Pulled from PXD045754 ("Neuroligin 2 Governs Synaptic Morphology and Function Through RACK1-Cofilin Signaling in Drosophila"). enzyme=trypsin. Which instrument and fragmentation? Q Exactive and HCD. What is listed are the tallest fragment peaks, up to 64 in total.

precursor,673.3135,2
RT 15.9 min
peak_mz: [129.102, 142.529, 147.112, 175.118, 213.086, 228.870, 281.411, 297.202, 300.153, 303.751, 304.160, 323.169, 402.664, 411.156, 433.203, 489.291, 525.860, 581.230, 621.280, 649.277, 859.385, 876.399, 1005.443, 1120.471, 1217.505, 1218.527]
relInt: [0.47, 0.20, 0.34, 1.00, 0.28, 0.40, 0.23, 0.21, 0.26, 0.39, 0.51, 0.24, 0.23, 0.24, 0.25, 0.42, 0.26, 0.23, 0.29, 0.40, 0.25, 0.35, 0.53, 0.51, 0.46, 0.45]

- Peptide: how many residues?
  The peptide is 11 residues long.

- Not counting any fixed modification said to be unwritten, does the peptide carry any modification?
  Modifications to report: none.

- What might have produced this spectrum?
  KPDENLSEEER
Confidence in the match: firm

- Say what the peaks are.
  y(1) at 175.118 | int(PD) at 213.086 | y(2) at 304.160 | b(3)-H2O at 323.169 | y(3) at 433.203 | y(5) at 649.277 | y(7) at 876.399 | y(8) at 1005.443 | y(9) at 1120.471